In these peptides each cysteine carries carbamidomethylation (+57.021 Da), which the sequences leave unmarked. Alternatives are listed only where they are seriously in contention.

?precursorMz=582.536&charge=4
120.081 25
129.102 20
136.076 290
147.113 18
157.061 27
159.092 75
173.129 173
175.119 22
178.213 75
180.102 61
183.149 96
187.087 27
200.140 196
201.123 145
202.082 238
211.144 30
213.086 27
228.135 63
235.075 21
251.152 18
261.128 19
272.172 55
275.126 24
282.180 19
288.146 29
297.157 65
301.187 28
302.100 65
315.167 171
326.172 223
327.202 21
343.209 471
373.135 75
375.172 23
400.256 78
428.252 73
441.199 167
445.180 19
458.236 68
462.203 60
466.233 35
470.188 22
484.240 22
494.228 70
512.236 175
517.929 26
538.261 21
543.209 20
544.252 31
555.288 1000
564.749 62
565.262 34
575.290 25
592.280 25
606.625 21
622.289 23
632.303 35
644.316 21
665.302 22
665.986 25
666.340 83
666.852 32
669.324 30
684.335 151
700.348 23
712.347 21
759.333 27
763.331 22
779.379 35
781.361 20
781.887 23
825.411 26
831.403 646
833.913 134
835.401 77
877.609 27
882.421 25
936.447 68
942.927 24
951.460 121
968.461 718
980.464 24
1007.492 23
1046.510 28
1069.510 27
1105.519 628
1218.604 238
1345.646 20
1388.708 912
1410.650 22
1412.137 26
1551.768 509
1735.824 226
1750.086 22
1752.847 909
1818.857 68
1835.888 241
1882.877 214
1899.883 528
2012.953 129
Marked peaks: {"555.29": "y5", "1388.71": "y12", "1752.85": "y15", "968.46": "y8", "831.40": "y7", "1105.52": "y9", "1899.88": "y16", "1551.77": "y13", "343.21": "y3", "136.08": "imm. Y", "1835.89": "y16-CH4SO", "1218.60": "y10", "202.08": "int. SN", "1735.82": "y15-NH3", "200.14": "int. NI-CO", "173.13": "a2", "315.17": "b3", "684.34": "y6", "201.12": "b2", "2012.95": "y17", "400.26": "a4", "428.25": "b4", "458.24": "y4", "297.16": "b3-H2O", "228.14": "int. NI", "462.20": "int. SNIM(ox)", "272.17": "y2", "213.09": "int. PD", "759.33": "b7-NH3", "517.93": "y13+++", "120.08": "imm. F", "575.29": "b5", "275.13": "int. HH", "375.17": "int. NIM(ox)", "175.12": "y1", "235.08": "int. M(ox)S", "538.26": "y5-NH3", "261.13": "int. IM(ox)", "251.15": "int. LH"}
Best candidate: LSNIM(ox)SNYGLLHHFEPDAPR [secure]
Formula: C103H155N29O31S
Calculated mass: 2326.1165 Da
Cleavages seen: 16 of 19
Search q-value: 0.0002
Organism: Trichoplusia ni
Measured neutral mass: 2326.115 Da
Order taken from the database: L1-S2, S6-N7, G9-L10

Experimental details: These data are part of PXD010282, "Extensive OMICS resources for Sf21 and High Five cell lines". The study covers Spodoptera frugiperda and Trichoplusia ni. Experimental condition: strain: High Five; material: cells; extract: tryptic peptides, high pH reversed-phase prefractionated; method: MaxQuant Andromeda peak list, HCD FTMS. enzyme=trypsin. Charge deconvolution was applied to those fragments whose charge was readable.